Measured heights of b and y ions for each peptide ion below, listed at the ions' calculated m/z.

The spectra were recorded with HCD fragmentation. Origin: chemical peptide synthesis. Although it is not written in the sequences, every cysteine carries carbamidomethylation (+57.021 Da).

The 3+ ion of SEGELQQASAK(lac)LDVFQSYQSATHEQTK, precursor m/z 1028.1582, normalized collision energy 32
	147.1128  27 y1
	217.0819  51 b2
	248.1605  9 y2
	274.1034  21 b3
	376.2191  15 y3
	403.1460  100 b4
	505.2617  15 y4
	516.2300  33 b5
	596.7833  3 y10++
	601.2884  16 b11++
	642.3206  17 y5
	644.2886  51 b6
	743.3682  24 y6
	772.3472  3 b7
	814.4053  40 y7
	827.3970  13 y14++
	884.9105  2 y15++
	901.4374  39 y8
	902.4416  41 b16++
	930.4163  6 b9
	941.4525  63 y16++
	1041.5105  88 y17++
	1077.0291  6 y18++
	1120.5452  62 y19++
	1156.0637  75 y20++
	1192.5593  33 y10
	1201.5696  31 b11
	1220.0930  60 y21++
	1279.5913  33 y11
	1284.1223  54 y22++
	1289.6064  7 b23++
	1405.1855  10 y24++
	1429.6805  8 b13
	1468.6809  7 b26++
	1554.7183  40 y13
	1768.8137  4 y15

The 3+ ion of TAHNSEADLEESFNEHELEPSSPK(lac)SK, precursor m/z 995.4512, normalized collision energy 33
	147.1128  21 y1
	234.1448  31 y2
	310.1510  65 b3
	424.1939  19 b4
	434.2609  51 y3
	511.2259  16 b5
	531.3137  66 y4
	802.4305  100 y7
	826.3326  17 b8
	931.4731  43 y8
	1044.5571  32 y9
	1068.4592  20 b10
	1091.9617  20 b19++
	1237.5640  15 y21++
	1338.1014  22 y23++

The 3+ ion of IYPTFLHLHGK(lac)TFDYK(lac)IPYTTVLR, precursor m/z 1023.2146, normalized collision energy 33
	175.1190  10 y1
	277.1547  6 b2
	288.2030  3 y2
	387.2714  2 y3
	425.2451  4 y7++
	488.3191  3 y4
	589.3668  8 y5
	622.3235  1 b5
	735.4076  1 b6
	752.4301  7 y6
	849.4828  100 y7
	872.4665  3 b7
	962.5670  22 y8
	985.5505  2 b8
	1042.0466  2 y16++
	1122.6095  1 b9
	1162.6830  11 y9
	1167.1180  2 y18++
	1179.6310  1 b10
	1325.7463  13 y10
	1347.7181  2 y21++
	1379.7471  1 b11
	1396.2445  4 y22++
	1440.7733  6 y11
	1587.8417  3 y12
	1688.8894  5 y13
	1742.8900  2 b14
	1946.0270  4 y15

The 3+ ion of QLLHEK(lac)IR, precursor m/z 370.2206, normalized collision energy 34
	175.1190  42 y1
	242.1499  1 b2
	244.6632  1 y3++
	288.2030  24 y2
	377.7140  69 y5++
	434.2560  7 y6++
	488.3191  43 y3
	617.3617  100 y4
	621.3355  3 b5
	754.4206  23 y5
	867.5047  2 y6

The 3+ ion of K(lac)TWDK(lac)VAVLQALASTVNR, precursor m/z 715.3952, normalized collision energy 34
	145.0846  5 y2++
	175.1190  33 y1
	289.1619  8 y2
	302.1711  9 b2
	388.2303  14 y3
	402.2003  14 b5++
	451.7345  17 b6++
	487.2531  35 b7++
	489.2780  24 y4
	536.7873  8 b8++
	576.3100  77 y5
	603.2773  17 b4
	647.3471  100 y6
	760.4312  83 y7
	803.3934  35 b5
	831.4683  87 y8
	902.4618  26 b6
	959.5269  47 y9
	973.4989  55 b7
	1072.5674  39 b8

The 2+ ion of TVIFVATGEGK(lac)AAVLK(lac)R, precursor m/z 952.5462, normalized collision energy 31
	175.1190  100 y1
	201.1234  85 b2
	314.2074  88 b3
	375.2350  34 y2
	461.2758  32 b4
	488.3191  38 y3
	558.3246  4 y9++
	560.3442  11 b5
	587.3875  26 y4
	631.3813  2 b6
	658.4246  14 y5
	659.3561  1 b13++
	729.4617  22 y6
	765.4323  2 b15++
	789.4505  1 b8
	865.4904  1 b16++
	918.4931  2 b9
	929.5778  13 y7
	975.5146  5 b10
	986.5993  39 y8
	1115.6418  18 y9
	1172.6633  65 y10
	1273.7111  44 y11
	1317.7048  1 b13
	1344.7482  62 y12
	1416.7733  1 b14
	1443.8165  15 y13
	1590.8850  1 y14

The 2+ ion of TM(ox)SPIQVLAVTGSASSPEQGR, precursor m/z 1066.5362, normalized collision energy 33
	175.1190  34 y1
	232.1404  8 y2
	249.0903  17 b2
	336.1224  23 b3
	360.1990  16 y3
	586.2944  31 y5
	673.3264  8 y6
	674.3178  9 b6
	773.3862  9 b7
	831.3955  17 y8
	886.4703  8 b8
	918.4276  17 y9
	975.4490  49 y10
	1076.4967  100 y11
	1175.5651  64 y12
	1246.6022  62 y13
	1359.6863  93 y14
	1458.7546  33 y15
	1459.7461  26 b15
	1586.8132  22 y16

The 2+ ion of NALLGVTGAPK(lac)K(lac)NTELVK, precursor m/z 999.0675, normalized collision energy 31
	147.1128  11 y1
	186.0873  41 b2
	246.1812  9 y2
	299.1714  100 b3
	359.2653  6 y3
	412.2554  16 b4
	469.2769  16 b5
	488.3079  7 y4
	568.3453  11 b6
	589.3555  13 y5
	600.8453  9 y9++
	664.8746  1 y11++
	703.3985  20 y6
	726.4145  1 b8
	903.5146  8 y7
	906.5275  4 y16++
	1103.6306  4 y8
	1200.6835  64 y9
	1271.7206  5 y10
	1294.7366  3 b12
	1328.7421  35 y11
	1429.7897  58 y12
	1528.8582  6 y13
	1585.8795  35 y14
	1698.9636  5 y15

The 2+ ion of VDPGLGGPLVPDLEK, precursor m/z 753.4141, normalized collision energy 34
	147.1128  100 y1
	215.1026  2 b2
	312.1554  2 b3
	369.1768  2 b4
	389.2395  4 y3
	482.2609  2 b5
	601.3192  28 y5
	646.3665  6 y13++
	806.4407  53 b9
	910.5244  7 y8
	967.5459  5 y9
	1024.5674  11 y10
	1117.5887  5 b12
	1194.6729  4 y12
	1359.7155  7 b14

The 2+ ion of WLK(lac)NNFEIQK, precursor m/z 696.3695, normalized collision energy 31
	147.1128  100 y1
	275.1714  37 y2
	300.1707  18 b2
	388.2554  22 y3
	500.2867  14 b3
	517.2980  39 y4
	546.7878  3 y8++
	603.3299  7 y9++
	614.3297  4 b4
	664.3665  20 y5
	728.3726  16 b5
	778.4094  18 y6
	875.4410  16 b6
	892.4523  37 y7
	1092.5684  75 y8
	1117.5676  3 b8
	1205.6525  31 y9

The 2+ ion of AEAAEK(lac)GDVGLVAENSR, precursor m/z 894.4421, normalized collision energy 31
	175.1190  9 y1
	201.0870  44 b2
	262.1510  7 y2
	272.1241  65 b3
	343.1612  21 b4
	376.1939  17 y3
	472.2038  28 b5
	505.2365  20 y4
	576.2736  41 y5
	658.8439  1 y12++
	672.3199  15 b6
	675.3420  31 y6
	723.3652  2 y13++
	729.3414  3 b7
	788.4261  11 y7
	794.4023  3 y15++
	807.3863  1 b16++
	845.4476  83 y8
	943.4367  3 b9
	944.5160  34 y9
	1000.4582  2 b10
	1059.5430  18 y10
	1113.5422  1 b11
	1116.5643  100 y11
	1212.6107  1 b12
	1283.6478  1 b13
	1316.6804  28 y12
	1445.7230  13 y13
	1516.7601  3 y14
	1587.7972  3 y15

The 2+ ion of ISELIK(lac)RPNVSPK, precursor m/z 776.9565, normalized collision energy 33
	147.1128  23 y1
	201.1234  16 b2
	244.1656  100 y2
	330.1660  35 b3
	331.1976  30 y3
	430.2660  3 y4
	443.2500  25 b4
	499.2931  3 y8++
	555.8351  6 y9++
	556.3341  3 b5
	562.3271  2 b9++
	612.3771  23 y10++
	641.3617  14 y6
	655.3774  2 b11++
	676.8984  11 y11++
	720.4145  26 y12++
	797.4628  17 y7
	912.5513  13 b7
	997.5789  43 y8
	1110.6630  29 y9
	1123.6470  7 b9
	1222.7155  15 b10
	1223.7471  19 y10
	1309.7474  67 b11
	1352.7897  8 y11
	1439.8217  14 y12